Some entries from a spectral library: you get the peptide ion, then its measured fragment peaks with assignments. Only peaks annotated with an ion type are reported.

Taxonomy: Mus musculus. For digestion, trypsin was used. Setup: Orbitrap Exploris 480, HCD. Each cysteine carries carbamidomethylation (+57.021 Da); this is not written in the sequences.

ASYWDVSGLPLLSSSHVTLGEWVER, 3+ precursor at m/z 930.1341
110.071 8 imm(H)
136.076 83 imm(Y)
159.092 41 imm(W)
175.119 10 y1
183.150 9 int LP-CO
211.145 9 int LP
302.115 8 int WD
304.129 30 b3-H2O
322.144 14 b3
465.174 14 int YWD
480.225 8 a4
508.222 10 b4
589.308 8 y4
623.242 15 b5
775.372 17 y6
800.406 9 y14^2+
888.457 11 y7
905.480 100 y16^2+
962.017 10 y17^2+
989.506 21 y8
990.527 50 y18^2+
1034.051 85 y19^2+
1083.591 31 y20^2+
1088.564 15 y9
1141.105 35 y21^2+
1225.624 17 y10
1234.147 15 y22^2+
1312.678 10 y11
1399.704 9 y12
1486.733 20 y13
1809.964 17 y16
ID confidence: 0.99

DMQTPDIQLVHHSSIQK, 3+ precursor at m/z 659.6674
110.071 3 imm(H)
129.102 11 y1-H2O
130.086 5 y1-NH3
147.113 6 y1
185.092 9 int PD-CO
202.119 5 int QT-CO
212.103 5 int QT-H2O
213.087 17 int PD
219.080 59 a2
230.114 12 int QT
242.150 3 int IQ
247.075 22 b2
257.160 4 y2-H2O
258.145 8 y2-NH3
275.172 7 y2
326.171 5 int PDI
375.133 14 b3
454.231 6 int PDIQ
476.182 14 b4
562.323 7 y5
645.372 16 y11^2+
666.382 6 int PDIQLV
699.380 16 y6
702.884 7 y12^2+
742.399 5 y13-H2O^2+
751.410 100 y13^2+
792.926 5 y14-H2O^2+
801.935 40 y14^2+
836.436 23 y7
856.961 7 y15-H2O^2+
857.452 21 y15-NH3^2+
865.964 6 y15^2+
866.470 7 y15^2+ iso1
935.504 13 y8
1048.594 11 y9
1159.619 4 y10-NH3
1176.650 6 y10
ID confidence: 0.99

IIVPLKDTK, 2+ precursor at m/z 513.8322
129.102 24 y1-H2O
147.113 7 y1
199.181 63 a2
227.176 78 b2
248.161 17 y2
326.244 7 b3
351.212 13 y6^2+
400.748 17 y7^2+
454.265 14 int PLKD
491.278 6 y4
683.412 6 y6-H2O
701.420 100 y6
779.499 8 b7
800.490 55 y7
913.582 5 y8
ID confidence: 0.99